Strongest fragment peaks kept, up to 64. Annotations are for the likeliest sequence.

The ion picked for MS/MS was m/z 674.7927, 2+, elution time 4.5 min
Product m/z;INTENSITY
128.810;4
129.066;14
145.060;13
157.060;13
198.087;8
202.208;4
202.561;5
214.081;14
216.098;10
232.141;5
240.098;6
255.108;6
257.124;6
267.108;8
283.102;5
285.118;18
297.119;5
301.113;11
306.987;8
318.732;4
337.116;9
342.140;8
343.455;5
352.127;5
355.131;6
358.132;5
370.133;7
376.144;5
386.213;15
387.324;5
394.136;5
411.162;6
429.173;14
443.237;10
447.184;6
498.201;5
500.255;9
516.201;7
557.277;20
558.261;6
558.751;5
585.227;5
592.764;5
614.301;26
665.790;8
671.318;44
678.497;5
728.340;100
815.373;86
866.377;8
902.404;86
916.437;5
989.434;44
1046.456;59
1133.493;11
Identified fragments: 232.141 (y2 +GR), 386.213 (y4 +PG), 443.237 (y5 +G), 500.255 (y6 +G), 557.277 (y7 +G), 614.301 (y8 +G), 671.318 (y9 +G), 728.340 (y10 +G), 815.373 (y11 +S), 902.404 (y12 +S), 989.434 (y13 +S), 1046.456 (y14 +G), 1133.493 (y15 +S), 129.066 (b2 +AG), 216.098 (b3 +S), 447.184 (b6 +SGS), 198.087 (b3-H2O), 285.118 (b4-H2O), 342.140 (b5-H2O), 429.173 (b6-H2O), 516.201 (b7-H2O), 665.790 (precursor-H2O++), 145.060 (int GS)
Putative peptide: AGSSGSSSGGGGGGPGGR (confidence 99%)
Mods: none
Mass error: -4.1 ppm
Bond coverage: 14 of 17
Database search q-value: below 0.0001
From protein: Protein PRRC2A (PRRC2A, P48634)
Residues the ladder does not order: A1-G2, P15-G16, G17-R18

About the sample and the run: The sample analysed here came from Homo sapiens. Recorded for this sample: strain: A549; material: cell lysate immunoprecipitate; genotype: FGFR3 overexpression; extract: anti-FLAG immunoprecipitation. Digestion: trypsin. Spectra from Orbitrap Exploris 480, fragmentation method HCD.